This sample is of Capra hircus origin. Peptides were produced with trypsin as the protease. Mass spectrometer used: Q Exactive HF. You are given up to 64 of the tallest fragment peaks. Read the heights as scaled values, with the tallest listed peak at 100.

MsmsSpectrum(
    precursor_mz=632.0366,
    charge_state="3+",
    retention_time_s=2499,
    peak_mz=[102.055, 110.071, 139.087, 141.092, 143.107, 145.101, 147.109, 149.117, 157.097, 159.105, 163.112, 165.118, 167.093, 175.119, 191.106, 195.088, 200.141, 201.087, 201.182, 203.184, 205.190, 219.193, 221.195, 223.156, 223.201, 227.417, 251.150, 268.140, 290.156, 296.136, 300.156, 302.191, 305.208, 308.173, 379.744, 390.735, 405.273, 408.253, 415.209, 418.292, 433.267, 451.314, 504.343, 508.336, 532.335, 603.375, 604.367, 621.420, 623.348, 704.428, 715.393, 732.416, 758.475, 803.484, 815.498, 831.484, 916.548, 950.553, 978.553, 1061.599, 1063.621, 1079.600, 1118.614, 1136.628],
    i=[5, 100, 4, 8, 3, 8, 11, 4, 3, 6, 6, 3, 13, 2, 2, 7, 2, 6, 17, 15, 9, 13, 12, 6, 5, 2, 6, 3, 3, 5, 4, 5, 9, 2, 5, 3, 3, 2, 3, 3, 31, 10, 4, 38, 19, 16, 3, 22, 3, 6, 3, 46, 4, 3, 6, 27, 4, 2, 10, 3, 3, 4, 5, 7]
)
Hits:
- [+304.2054]-QVAEVFTGHLGK[+304.2054] [secure, 99%]
Precursor error: -2.8 ppm; Bond coverage: 11 of 11; Protein match: ATP synthase subunit beta (ATP5F1B, A0A8C2SEU8); Observed mass: 1893.088 Da; Residues the ladder does not order: none
Ions assigned: immonium E at 102.055, immonium H at 110.071, internal GH-CO at 167.093, internal GH at 195.088, internal AE at 201.087, internal HL-CO at 223.156, internal HL at 251.150, internal TGH at 296.136, internal VAE at 300.156, y(4)++ at 379.744, a(1) at 405.273, y(5)++ at 408.253, b(1) at 433.267, y(1) at 451.314, a(2) at 504.343, y(2) at 508.336, b(2) at 532.335, b(3) at 603.375, y(3) at 621.420, b(4)-NH3 at 715.393, b(4) at 732.416, y(4) at 758.475, a(5) at 803.484, y(5) at 815.498, b(5) at 831.484, y(6) at 916.548, a(6) at 950.553, b(6) at 978.553, b(7)-H2O at 1061.599, y(7) at 1063.621, b(7) at 1079.600, b(8)-H2O at 1118.614, b(8) at 1136.628